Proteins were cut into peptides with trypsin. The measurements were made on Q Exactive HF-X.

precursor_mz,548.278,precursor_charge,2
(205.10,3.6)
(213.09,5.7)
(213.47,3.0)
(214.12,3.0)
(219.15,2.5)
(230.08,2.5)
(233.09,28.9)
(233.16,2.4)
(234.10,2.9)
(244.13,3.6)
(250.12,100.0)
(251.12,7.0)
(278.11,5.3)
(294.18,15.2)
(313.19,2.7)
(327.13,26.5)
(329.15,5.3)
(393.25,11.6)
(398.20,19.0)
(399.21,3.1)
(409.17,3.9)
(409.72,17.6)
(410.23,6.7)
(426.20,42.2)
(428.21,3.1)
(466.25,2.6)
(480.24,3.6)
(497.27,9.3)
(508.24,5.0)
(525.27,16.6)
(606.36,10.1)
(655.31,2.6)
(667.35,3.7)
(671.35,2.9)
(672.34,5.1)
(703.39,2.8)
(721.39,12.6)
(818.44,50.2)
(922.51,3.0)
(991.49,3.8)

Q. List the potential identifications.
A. NYPDNVVFK
Probability: 99%

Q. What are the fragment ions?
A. 294.18 (y2), 393.25 (y3), 606.36 (y5), 721.39 (y6), 818.44 (y7), 409.72 (y7^2), 278.11 (b2), 250.12 (a2), 214.12 (internal NV), 327.13 (internal PDN), 426.20 (internal PDNV), 428.21 (internal DNVV), 525.27 (internal PDNVV)

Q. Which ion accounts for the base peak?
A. Ion a2 is the peak at m/z 250.12: the first 2 residues (NY), charge 1+, minus CO.

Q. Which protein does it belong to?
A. Pyruvate carboxylase, mitochondrial (Pc, P52873), residues 653 to 661.